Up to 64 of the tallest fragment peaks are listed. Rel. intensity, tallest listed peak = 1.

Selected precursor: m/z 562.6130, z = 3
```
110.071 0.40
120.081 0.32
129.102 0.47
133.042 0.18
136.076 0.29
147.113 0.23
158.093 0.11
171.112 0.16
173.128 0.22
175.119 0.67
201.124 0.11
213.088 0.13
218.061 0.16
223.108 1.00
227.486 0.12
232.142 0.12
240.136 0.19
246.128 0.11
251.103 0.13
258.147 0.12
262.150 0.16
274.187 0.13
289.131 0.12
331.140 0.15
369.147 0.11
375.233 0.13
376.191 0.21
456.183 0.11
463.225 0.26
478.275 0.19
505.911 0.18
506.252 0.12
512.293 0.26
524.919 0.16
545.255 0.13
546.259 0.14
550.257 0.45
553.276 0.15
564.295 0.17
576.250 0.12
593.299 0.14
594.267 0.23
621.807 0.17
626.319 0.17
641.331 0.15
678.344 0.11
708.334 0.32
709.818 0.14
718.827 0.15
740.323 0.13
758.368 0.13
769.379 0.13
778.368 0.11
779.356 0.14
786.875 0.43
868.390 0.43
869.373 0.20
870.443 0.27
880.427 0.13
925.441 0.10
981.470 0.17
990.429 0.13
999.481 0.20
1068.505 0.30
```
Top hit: LGC(cam)LDKETQEHLSR [0.99]
Matched intensity: 35% | Backbone bonds with an ion: 12 of 13 | Precursor neutral mass: 1684.817 Da | Order not shown by the fragments: T8-Q9
Fragment annotation: 110.071 -> immonium H; 133.042 -> immonium C(cam); 158.093 -> y_1-17; 171.112 -> b_2; 175.119 -> y_1; 262.150 -> y_2; 331.140 -> b_3; 375.233 -> y_3; 376.191 -> y_6-18^2; 505.911 -> y_12^3; 512.293 -> y_4; 524.919 -> y_13^3; 564.295 -> y_9^2; 621.807 -> y_10^2; 641.331 -> y_5; 678.344 -> y_11^2; 758.368 -> y_12^2; 778.368 -> y_13-17^2; 786.875 -> y_13^2; 870.443 -> y_7; 981.470 -> y_8-18; 999.481 -> y_8

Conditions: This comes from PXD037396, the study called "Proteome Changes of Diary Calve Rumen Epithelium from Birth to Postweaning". The sample under study is from Bos taurus. Recorded for this sample: strain: Holstein; material: rumen epithelium. Proteins were cut into peptides with trypsin. Data were collected with HCD fragmentation on Q Exactive HF.